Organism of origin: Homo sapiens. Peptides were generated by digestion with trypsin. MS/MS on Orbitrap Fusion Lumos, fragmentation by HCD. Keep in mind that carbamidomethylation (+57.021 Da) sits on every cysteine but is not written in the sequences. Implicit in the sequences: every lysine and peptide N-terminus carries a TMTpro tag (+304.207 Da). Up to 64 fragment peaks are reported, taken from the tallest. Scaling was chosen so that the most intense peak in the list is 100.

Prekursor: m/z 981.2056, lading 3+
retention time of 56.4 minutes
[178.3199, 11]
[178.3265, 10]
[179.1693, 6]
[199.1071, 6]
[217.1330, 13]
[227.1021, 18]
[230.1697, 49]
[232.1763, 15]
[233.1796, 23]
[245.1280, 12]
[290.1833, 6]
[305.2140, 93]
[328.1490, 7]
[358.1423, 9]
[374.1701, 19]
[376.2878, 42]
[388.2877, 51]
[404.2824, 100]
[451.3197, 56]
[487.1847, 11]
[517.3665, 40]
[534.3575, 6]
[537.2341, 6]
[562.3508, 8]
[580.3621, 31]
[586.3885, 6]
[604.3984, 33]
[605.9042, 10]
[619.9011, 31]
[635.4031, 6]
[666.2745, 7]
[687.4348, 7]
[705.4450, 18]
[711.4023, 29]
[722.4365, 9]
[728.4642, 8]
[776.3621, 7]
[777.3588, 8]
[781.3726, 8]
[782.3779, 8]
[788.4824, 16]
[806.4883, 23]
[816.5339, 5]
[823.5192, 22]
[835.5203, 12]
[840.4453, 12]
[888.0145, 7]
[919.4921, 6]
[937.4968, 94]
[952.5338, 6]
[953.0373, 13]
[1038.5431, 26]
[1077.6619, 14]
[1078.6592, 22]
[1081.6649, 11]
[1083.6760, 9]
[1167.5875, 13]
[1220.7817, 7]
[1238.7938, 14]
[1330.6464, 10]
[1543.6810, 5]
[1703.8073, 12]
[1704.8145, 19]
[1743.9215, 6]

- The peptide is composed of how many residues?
  Residues: 17.

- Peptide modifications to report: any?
  No, there is none to report.

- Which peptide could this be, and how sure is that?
  VLSTTKPFEYETPEMEK, probability 0.99

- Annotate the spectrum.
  {"y1+": 451.3197, "y2+": 580.3621, "y3+": 711.4023, "y4+": 840.4453, "y5+": 937.4968, "y6+": 1038.5431, "y7+": 1167.5875, "y8+": 1330.6464, "y11+": 1703.8073, "b1+": 404.2824, "b2+": 517.3665, "b3+": 604.3984, "b4+": 705.4450, "b5+": 806.4883, "b6+": 1238.7938, "b6++": 619.9011, "b10++": 888.0145, "b11++": 952.5338, "y2-H2O+": 562.3508, "y5-H2O+": 919.4921, "b3-H2O+": 586.3885, "b4-H2O+": 687.4348, "b5-H2O+": 788.4824, "b6-H2O+": 1220.7817, "a1+": 376.2878, "internal-TP": 199.1071, "internal-PF-CO": 217.1330, "internal-PE": 227.1021, "internal-PF": 245.1280, "internal-ETP": 328.1490, "internal-PEM": 358.1423, "internal-PFE": 374.1701, "internal-PEME": 487.1847, "internal-TK": 534.3575, "internal-PFEY": 537.2341, "internal-TTK": 635.4031, "internal-PFEYE": 666.2745, "internal-STTK": 722.4365, "cleaved tag": 305.2140, "b11++ isotope": 953.0373, "y11+ isotope": 1704.8145}

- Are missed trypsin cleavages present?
  None were missed.

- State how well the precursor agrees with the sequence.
  The calculated value is m/z 981.2065, and the resulting error is -0.9 ppm.

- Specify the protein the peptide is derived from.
  Gamma-interferon-inducible protein 16 (IFI16, Q16666), residues 209 to 225.

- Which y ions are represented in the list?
  y1, y2, y3, y4, y5, y6, y7, y8 and y11.